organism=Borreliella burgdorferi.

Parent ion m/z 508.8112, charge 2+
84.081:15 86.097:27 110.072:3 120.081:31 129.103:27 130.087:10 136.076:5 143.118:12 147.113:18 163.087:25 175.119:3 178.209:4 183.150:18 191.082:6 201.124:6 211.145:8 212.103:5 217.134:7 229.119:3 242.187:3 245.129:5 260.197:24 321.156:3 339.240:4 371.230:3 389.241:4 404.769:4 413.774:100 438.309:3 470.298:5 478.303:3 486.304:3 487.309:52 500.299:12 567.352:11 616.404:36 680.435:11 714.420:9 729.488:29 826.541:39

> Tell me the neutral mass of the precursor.
Mass (neutral) 1015.608 Da, computed as (m/z − 1.00728) × 2.

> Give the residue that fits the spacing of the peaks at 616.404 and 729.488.
A difference of 113.084 is observed; it matches leucine or isoleucine (L/I), residue mass 113.084.

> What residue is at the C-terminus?
Lysine, written K.

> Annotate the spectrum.
- y1 +K, 147.11
- y2 +I, 260.20
- y5 +N[Deamidated]KL, 616.40
- y6 +L, 729.49
- y1-H2O, 129.10
- y1-NH3, 130.09
- y2-H2O, 242.19
- parent-NH3++, 500.30
- internal LN[Deamidated]KL, 470.30
- imm(K-NH3), 84.08
- imm(L/I), 86.10

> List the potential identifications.
WTLN[Deamidated]KLIK (very high, 99%)

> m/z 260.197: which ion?
Peak at m/z 260.197, assigned y2: the last 2 residues (IK), charge 1+.

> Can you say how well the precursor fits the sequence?
The deviation from the calculated m/z of 508.8106 is +1.2 ppm.

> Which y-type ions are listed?
y1, y2, y5 and y6.